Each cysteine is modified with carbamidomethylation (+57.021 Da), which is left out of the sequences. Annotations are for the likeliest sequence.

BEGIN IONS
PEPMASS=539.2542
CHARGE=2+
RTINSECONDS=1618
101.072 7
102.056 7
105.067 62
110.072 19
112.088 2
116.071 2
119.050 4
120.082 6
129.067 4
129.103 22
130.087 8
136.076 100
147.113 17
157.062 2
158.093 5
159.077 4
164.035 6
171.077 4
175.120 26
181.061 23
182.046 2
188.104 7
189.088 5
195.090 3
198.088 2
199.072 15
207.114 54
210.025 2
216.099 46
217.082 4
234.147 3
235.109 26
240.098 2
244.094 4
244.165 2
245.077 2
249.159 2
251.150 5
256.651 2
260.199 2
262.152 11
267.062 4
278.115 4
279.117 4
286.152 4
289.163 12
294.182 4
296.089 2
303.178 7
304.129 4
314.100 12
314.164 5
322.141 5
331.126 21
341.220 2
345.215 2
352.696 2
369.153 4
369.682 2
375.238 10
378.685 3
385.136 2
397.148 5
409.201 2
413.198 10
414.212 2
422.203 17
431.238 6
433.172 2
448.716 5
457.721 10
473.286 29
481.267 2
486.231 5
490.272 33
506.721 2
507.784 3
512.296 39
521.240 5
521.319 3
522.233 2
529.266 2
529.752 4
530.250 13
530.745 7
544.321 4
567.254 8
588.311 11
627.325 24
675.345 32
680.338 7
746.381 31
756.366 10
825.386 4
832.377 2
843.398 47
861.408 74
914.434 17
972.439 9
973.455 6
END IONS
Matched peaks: 102.056 = imm(E), 110.072 = imm(H), 112.088 = imm(R-17), 136.076 = imm(Y), 158.093 = y1-17, 159.077 = int AS, 175.120 = y1, 189.088 = int SE-28, 199.072 = int SE-18, 207.114 = a2, 217.082 = int SE, 235.109 = b2, 245.077 = int EN[+0.9840], 251.150 = int HL, 256.651 = y4^2, 262.152 = y2, 304.129 = b3-18, 314.164 = y5^2, 322.141 = b3, 369.682 = y6-18^2, 375.238 = y3, 378.685 = y6^2, 413.198 = y7-18^2, 422.203 = y7^2, 433.172 = b4-18, 448.716 = y8-18^2, 457.721 = y8^2, 512.296 = y4, 530.250 = precursor-18^2, 530.745 = precursor-17^2, 627.325 = y5, 756.366 = y6, 825.386 = y7-18, 843.398 = y7, 914.434 = y8
Sequence: YASEN[+0.9840]HLSR
Conf.: confident, 99%
Next best: nothing close
Mods: deamidation on N5
Chemical formula: C45H68N14O17
Error: +4.8 ppm
Explained intensity: 46%
Bonds covered: 8 of 8
Source protein: Transmembrane 4 L6 family member 1 (TM4SF1, P30408)

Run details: The specimen is from Homo sapiens. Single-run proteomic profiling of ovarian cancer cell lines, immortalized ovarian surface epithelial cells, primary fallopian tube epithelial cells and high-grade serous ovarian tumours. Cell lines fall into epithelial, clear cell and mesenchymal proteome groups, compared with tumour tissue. Conditions of this sample: material: cell line; strain: TYKNU. The peptides result from digestion with trypsin. Frag. method: HCD.